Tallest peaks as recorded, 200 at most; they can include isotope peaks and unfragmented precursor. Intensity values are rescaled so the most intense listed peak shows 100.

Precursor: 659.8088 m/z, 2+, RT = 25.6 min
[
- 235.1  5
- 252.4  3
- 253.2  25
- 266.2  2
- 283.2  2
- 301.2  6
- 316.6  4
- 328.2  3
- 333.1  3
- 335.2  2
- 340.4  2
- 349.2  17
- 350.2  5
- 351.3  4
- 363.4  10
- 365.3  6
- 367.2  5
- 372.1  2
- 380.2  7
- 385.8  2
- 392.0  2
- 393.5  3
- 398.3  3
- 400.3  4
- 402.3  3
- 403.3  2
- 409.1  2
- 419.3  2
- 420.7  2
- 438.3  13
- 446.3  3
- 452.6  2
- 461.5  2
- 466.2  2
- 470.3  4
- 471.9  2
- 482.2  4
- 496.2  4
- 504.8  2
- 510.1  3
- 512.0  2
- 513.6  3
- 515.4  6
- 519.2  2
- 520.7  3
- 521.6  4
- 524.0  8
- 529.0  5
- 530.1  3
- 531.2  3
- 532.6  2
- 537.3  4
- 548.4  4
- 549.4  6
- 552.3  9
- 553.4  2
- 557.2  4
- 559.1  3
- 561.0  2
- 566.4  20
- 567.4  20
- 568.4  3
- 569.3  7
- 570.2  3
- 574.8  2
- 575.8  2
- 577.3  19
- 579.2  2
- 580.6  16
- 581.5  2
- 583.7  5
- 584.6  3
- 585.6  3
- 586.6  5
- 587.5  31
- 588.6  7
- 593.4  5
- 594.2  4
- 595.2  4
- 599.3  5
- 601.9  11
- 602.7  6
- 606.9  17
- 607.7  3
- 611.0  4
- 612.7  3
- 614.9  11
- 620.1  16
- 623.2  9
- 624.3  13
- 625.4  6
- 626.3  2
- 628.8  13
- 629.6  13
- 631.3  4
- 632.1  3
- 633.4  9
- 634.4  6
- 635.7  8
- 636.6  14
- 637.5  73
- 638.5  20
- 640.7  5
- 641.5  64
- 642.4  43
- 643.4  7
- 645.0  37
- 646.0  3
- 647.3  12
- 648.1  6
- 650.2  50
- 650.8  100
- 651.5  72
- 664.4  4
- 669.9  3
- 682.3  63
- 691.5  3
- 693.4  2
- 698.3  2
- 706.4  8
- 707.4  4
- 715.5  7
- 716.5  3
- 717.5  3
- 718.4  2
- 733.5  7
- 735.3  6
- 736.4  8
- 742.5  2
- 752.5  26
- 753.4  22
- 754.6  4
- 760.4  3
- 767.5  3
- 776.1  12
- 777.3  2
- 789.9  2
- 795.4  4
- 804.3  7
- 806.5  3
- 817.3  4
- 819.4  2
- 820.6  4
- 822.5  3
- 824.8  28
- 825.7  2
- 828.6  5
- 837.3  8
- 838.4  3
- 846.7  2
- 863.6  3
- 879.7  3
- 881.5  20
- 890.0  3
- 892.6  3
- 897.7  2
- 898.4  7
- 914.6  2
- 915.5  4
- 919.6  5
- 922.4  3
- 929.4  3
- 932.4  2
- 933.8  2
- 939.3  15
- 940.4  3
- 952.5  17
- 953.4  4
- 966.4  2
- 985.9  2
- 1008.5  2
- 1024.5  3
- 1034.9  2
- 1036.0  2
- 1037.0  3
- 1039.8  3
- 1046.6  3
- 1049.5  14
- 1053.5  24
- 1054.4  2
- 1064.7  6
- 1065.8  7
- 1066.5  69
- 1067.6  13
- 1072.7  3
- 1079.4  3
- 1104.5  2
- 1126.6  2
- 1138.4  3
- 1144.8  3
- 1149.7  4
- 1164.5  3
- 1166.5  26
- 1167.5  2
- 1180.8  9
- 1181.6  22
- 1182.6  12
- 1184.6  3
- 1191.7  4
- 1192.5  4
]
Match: HDNAEDAWNLK(+6.02) (prob. 0.99)
Modifications: a heavy SILAC label on K11 | Molecular formula: C50[13C]6H81N17O20 | Calculated mass: 1317.6045 Da | Intensity explained: 38% | Backbone bonds with an ion: 10 of 10 | Protein match: Leucine-rich PPR motif-containing protein, mitochondrial (Lrpprc, Q6PB66) | Organism: Mus musculus | Measured neutral mass: 1317.603 Da
Annotated peaks: 253.2 b2, 349.2 b3-H2O, 363.4 y3-NH3, 367.2 b3, 438.3 b4, 566.4 y4, 567.4 b5, 568.4 b5 isotope, 637.5 y5, 638.5 y5 isotope, 650.8 parent-H2O++, 682.3 b6, 736.4 b7-NH3, 752.5 y6, 753.4 b7, 881.5 y7, 922.4 b8-NH3, 939.3 b8, 940.4 b8 isotope, 952.5 y8, 953.4 y8 isotope, 1053.5 b9, 1054.4 b9 isotope, 1066.5 y9, 1067.6 y9 isotope, 1166.5 b10, 1167.5 b10 isotope, 1181.6 y10, 1182.6 y10 isotope

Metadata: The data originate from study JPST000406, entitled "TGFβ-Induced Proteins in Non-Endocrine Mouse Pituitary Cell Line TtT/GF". The sample was obtained from Mus musculus. Conditions of this sample: strain: TtT/GF; material: cultured cells; silac mix: vehicle (light) and SB431542 TGFβ receptor I inhibitor (heavy); fraction: fraction 3. Digested with trypsin. Data acquired on LTQ Orbitrap. Fragments were measured at unit resolution, so match them within 0.5 m/z.